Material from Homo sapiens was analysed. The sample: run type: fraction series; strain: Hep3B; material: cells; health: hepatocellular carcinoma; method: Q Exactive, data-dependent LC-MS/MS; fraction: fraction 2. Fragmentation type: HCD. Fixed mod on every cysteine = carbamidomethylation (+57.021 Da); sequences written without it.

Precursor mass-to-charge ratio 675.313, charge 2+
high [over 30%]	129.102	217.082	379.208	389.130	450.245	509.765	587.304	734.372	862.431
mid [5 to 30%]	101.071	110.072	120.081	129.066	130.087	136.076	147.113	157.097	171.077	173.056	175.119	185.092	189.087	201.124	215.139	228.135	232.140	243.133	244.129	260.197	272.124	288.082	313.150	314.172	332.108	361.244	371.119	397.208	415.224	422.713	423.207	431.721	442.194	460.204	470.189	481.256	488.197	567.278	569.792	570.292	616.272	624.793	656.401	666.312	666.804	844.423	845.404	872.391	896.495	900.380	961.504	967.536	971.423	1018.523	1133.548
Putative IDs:
  TDDGVQFHAFGR	very strong, 99%
Modifications: none
Theoretical neutral mass: 1348.6160 Da
Backbone bonds with an ion: 11 of 11
Protein: 116 kDa U5 small nuclear ribonucleoprotein component (EFTUD2, Q15029)
Protein positions: 484-495
Organism: Homo sapiens
Order not shown by the fragments: none
Peaks accounted for:
  175.119 y1
  232.140 y2
  379.208 y3
  450.245 y4
  587.304 y5
  734.372 y6
  862.431 y7
  431.721 y7^2
  961.504 y8
  481.256 y8^2
  1018.523 y9
  509.765 y9^2
  1133.548 y10
  567.278 y10^2
  624.793 y11^2
  217.082 b2
  332.108 b3
  389.130 b4
  488.197 b5
  900.380 b8
  971.423 b9
  845.404 y7-NH3
  423.207 y7-NH3^2
  616.272 y11-NH3^2
  371.119 b4-H2O
  470.189 b5-H2O
  189.087 a2
  460.204 a5
  872.391 a8
  666.312 p-H2O^2
  666.804 p-NH3^2
  129.102 int. GV-CO
  157.097 int. GV
  173.056 int. DG
  228.135 int. VQ
  272.124 int. DGV
  288.082 int. DDG
  101.071 imm Q
  110.072 imm H
  120.081 imm F